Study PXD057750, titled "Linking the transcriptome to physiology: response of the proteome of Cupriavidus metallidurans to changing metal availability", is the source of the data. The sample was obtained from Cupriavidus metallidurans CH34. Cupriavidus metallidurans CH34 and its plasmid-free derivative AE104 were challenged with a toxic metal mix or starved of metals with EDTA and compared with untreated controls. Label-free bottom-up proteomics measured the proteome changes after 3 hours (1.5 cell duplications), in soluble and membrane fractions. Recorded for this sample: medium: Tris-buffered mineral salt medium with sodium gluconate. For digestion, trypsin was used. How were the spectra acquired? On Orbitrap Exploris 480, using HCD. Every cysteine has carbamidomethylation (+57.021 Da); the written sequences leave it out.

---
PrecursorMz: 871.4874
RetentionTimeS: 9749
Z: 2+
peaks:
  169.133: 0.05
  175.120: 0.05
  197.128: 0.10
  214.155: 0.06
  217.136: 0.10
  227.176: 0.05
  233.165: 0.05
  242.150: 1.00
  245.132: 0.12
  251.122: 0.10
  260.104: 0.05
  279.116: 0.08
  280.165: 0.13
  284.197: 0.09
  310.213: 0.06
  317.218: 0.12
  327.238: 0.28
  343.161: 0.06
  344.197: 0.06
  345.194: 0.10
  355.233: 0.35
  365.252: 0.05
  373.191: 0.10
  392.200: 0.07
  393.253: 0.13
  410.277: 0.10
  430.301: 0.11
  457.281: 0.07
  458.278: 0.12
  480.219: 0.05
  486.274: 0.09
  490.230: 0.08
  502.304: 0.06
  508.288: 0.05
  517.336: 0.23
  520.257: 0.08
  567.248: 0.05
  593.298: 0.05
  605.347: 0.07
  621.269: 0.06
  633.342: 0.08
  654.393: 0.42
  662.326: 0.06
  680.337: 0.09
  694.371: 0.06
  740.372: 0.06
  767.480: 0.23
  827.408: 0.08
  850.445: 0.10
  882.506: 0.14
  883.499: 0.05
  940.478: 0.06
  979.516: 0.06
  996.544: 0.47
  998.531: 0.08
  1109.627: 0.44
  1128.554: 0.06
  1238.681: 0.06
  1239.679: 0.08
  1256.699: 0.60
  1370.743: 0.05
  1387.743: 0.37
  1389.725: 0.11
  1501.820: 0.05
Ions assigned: 317.218 y3; 430.301 y4; 517.336 y5; 654.393 y6; 767.480 y7; 882.506 y8; 996.544 y9; 1109.627 y10; 1256.699 y11; 1387.743 y12; 694.371 y12(2+); 242.150 b3; 355.233 b4; 486.274 b5; 633.342 b6; 979.516 y9-NH3; 1238.681 y11-H2O; 1239.679 y11-NH3; 214.155 a3; 327.238 a4; 458.278 a5; 605.347 a6; 217.136 internal LM-CO; 227.176 internal LL; 245.132 internal LM; 251.122 internal MF-CO; 279.116 internal MF; 284.197 internal GLL; 343.161 internal IND; 392.200 internal LMF; 480.219 internal NDIH; 490.230 internal FIND
Best match: AGLLMFINDIHSLGLK (99%)
PTMs: none
Elemental formula: C80H132N20O21S
Calculated mass: 1740.9597 Da
Mass error: +0.3 ppm
Intensity explained: 73%
Backbone bonds with an ion: 11 of 15
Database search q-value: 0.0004
Residues the ladder does not order: A1-L3, G14-K16